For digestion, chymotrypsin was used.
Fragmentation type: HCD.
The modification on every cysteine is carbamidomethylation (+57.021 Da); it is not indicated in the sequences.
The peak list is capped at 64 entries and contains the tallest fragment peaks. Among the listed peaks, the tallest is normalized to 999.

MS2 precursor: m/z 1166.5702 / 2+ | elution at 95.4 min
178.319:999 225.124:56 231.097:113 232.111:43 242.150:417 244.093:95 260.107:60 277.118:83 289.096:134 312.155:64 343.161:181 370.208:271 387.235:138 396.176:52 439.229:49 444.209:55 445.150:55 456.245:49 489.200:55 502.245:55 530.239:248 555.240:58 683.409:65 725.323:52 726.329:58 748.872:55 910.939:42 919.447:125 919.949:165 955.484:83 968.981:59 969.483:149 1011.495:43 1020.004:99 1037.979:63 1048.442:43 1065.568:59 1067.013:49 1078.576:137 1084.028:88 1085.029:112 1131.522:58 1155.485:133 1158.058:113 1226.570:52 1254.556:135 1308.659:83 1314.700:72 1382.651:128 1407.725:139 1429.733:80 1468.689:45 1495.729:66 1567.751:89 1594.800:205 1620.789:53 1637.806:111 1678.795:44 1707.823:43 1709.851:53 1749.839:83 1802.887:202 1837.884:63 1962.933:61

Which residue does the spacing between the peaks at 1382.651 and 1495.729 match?
The spacing of 113.078 matches leucine or isoleucine (L/I), whose residue mass is 113.084.

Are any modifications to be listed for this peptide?
No, none to report.

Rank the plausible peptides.
- LQQCPFEDHVKLVNEVTEF (near certain, 99%)

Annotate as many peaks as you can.
mz,ion
396.176,y3
1078.576,y9
1314.700,y11
1429.733,y12
1802.887,y15
1962.933,y16
242.150,b2
370.208,b3
530.239,b4
1155.485,b9
1254.556,b10
1382.651,b11
1495.729,b12
1594.800,b13
1837.884,b15
919.447,b15(2+)
968.981,b16(2+)
1084.028,b18(2+)
277.118,y2-H2O
225.124,b2-NH3
910.939,b15-NH3(2+)
502.245,a4
1158.058,prec-NH3(2+)
231.097,TE internal
244.093,NE internal
289.096,QC internal
343.161,VNE internal
444.209,NEVT internal
456.245,LVNE internal
489.200,PFED internal
725.323,PFEDHV internal
919.949,b15(2+)+i

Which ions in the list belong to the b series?
b2, b3, b4, b9, b10, b11, b12, b13, b15, b16 and b18.

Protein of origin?
Albumin (ALB, P02768), residues 55 to 73.

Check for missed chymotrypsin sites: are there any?
Yes, 3; the enzyme did not cut after L1, F6 and L12.